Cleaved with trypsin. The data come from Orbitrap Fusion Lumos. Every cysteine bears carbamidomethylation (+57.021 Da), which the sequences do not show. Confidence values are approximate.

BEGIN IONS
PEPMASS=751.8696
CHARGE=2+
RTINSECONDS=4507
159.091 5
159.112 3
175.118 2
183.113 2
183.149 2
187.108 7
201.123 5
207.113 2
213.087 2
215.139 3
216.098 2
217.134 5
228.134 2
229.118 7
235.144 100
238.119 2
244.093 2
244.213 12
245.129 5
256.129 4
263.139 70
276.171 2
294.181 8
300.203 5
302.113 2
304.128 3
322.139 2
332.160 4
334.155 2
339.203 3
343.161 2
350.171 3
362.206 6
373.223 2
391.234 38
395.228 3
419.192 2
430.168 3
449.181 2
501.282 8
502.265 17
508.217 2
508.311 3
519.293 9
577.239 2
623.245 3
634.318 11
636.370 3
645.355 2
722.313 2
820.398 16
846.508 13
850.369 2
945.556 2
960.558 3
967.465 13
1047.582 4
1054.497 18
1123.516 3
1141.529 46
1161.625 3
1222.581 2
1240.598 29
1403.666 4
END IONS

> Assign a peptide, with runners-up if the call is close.
VYVSSFWDQPFK
Estimated confidence: 0.99
Other contenders: none found

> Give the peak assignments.
imm. W	159.091
int(VS-CO)	159.112
int(VS)	187.108
int(DQ-CO)	216.098
a2	235.144
int(DQ)	244.093
b2-H2O	245.129
b2	263.139
y2-H2O	276.171
y2	294.181
int(WD)	302.113
int(SSF-H2O)	304.128
int(SSF)	322.139
int(YVS-H2O)	332.160
int(FW)	334.155
int(YVS)	350.171
b3	362.206
y3-H2O	373.223
y3	391.234
int(WDQ)	430.168
int(FWD)	449.181
y4-H2O	501.282
y4-NH3	502.265
int(SSFW)	508.217
y4	519.293
int(FWDQ)	577.239
y5	634.318
y6	820.398
y7	967.465
y8	1054.497
y9-H2O	1123.516
y9	1141.529
y10-H2O	1222.581
y10	1240.598
y11	1403.666
Probably co-isolated: IDLNSNPLQITFK, charge 2, m/z 751.91; its peaks: b2 229.118, y3 395.228, y4 508.311, y5 636.370, y7 846.508, y9 1047.582, y10 1161.625